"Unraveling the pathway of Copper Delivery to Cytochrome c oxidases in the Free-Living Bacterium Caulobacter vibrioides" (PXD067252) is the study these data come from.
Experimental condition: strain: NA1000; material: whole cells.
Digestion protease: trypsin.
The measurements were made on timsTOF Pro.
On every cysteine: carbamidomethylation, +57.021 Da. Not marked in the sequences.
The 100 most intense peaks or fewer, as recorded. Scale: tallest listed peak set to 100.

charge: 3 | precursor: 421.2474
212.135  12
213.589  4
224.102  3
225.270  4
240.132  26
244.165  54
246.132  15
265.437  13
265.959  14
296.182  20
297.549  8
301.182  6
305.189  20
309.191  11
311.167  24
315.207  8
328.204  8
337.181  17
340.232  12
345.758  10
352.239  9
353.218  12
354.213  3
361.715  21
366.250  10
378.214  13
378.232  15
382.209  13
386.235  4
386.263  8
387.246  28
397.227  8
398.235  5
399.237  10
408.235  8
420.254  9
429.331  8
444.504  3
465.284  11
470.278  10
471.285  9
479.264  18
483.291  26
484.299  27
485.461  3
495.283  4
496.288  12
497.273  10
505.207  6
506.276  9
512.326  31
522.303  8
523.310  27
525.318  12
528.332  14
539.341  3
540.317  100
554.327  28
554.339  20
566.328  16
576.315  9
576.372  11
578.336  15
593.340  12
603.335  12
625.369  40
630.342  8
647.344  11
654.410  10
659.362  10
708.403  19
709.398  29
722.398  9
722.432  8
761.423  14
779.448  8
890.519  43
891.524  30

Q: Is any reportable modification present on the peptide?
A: Negative.

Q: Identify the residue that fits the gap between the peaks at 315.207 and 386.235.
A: The residue mass of alanine (A) is 71.037, which matches the gap of 71.028.

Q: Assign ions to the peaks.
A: y_2 at 244.165 | y_3 at 315.207 | y_4 at 386.235 | y_5 at 483.291 | y_6 at 554.327 | y_7 at 625.369 | y_8 at 722.432 | y_8 2+ at 361.715 | y_9 2+ at 397.227 | y_10 at 890.519 | b_6 at 540.317 | b_8 at 708.403 | b_9 at 779.448 | b_4-H2O at 354.213 | b_6-H2O at 522.303 | b_9-H2O at 761.423 | internal PAAPAA at 479.264 | y_10 isotope at 891.524

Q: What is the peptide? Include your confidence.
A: AATKPAPAAPAAPK [very strong, 99%]

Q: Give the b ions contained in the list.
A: b6, b8 and b9.